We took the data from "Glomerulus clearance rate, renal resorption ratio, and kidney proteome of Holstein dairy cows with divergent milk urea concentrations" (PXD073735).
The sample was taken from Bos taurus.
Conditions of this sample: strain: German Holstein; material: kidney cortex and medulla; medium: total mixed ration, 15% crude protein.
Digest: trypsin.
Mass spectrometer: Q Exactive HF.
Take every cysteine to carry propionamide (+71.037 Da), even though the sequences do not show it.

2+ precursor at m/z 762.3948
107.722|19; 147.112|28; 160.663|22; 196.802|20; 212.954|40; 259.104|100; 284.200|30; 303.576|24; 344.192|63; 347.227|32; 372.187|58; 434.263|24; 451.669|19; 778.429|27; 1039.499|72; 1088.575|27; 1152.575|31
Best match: SGNIINM[+15.9949]SSVASSIK
Conf.: high, 90%
Share of listed intensity explained: 68%
Protein match: Dehydrogenase/reductase SDR family member 6 (BDH2, Q3T046)
Observed mass: 1522.775 Da
Fragment assignments: 147.112 y1, 259.104 b3, 344.192 a4, 347.227 y3, 372.187 b4, 434.263 y4, 778.429 y8, 1039.499 y10, 1152.575 y11